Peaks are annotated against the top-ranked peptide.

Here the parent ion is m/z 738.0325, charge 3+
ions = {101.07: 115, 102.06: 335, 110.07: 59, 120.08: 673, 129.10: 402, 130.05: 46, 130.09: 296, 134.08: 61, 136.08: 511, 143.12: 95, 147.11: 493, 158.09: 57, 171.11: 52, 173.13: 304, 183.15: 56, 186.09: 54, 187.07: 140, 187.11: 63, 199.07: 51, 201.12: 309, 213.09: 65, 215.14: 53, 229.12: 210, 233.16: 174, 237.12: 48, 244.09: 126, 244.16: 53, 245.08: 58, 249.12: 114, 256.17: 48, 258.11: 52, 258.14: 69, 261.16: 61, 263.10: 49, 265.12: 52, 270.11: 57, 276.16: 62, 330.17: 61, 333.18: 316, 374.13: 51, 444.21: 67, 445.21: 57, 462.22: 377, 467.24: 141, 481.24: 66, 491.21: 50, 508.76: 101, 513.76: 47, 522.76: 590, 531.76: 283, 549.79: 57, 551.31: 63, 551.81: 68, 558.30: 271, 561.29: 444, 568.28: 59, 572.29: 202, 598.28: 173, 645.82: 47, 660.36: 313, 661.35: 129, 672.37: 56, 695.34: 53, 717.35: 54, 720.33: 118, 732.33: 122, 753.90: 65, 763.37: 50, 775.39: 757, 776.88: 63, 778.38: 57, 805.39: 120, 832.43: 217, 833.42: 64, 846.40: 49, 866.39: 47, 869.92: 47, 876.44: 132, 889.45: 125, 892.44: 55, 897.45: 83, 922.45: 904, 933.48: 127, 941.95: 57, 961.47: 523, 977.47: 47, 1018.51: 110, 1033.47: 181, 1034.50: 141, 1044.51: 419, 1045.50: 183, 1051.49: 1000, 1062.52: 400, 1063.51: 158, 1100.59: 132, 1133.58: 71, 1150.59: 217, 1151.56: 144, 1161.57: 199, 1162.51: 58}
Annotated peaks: y1 at 147.11, y2 at 276.16, y3 at 333.18, y4 at 462.22, y5 at 561.29, y6 at 660.36, y7 at 775.39, y8 at 922.45, y9 at 1051.49, b2 at 261.16, b8 at 832.43, b9 at 961.47, b9(2+) at 481.24, b10 at 1062.52, b10(2+) at 531.76, b12(2+) at 645.82, b14(2+) at 776.88, y1-H2O at 129.10, y1-NH3 at 130.09, y2-H2O at 258.14, y4-H2O at 444.21, b10-H2O at 1044.51, b10-NH3 at 1045.50, b10-H2O(2+) at 522.76, b11-H2O(2+) at 572.29, a2 at 233.16, a9 at 933.48, internal TV-CO at 173.13, internal GE at 187.07, internal SV at 187.11, internal TV at 201.12, internal VE at 229.12, internal FD at 263.10, internal ETV at 330.17, internal VEFD at 491.21, Imm-E at 102.06, Imm-F at 120.08
Candidates: {"FLRSVGDGETVEFDVVEGEK": "almost certain, 99%"}
Mods: none
Precursor mass error: +2.8 ppm
Share of listed intensity explained: 65%
Protein: Y-box-binding protein 2 (YBX2, Q9Y2T7)
Position in protein: 134-153
Order not fixed by the main ion series: F1-L2, R3-G8

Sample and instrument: This sample is of Homo sapiens origin. Conditions of this sample: material: colorectal tissue, microdissected cells (FFPE); clinical group: cancer. Proteolysis was carried out with trypsin. Fragmented using HCD.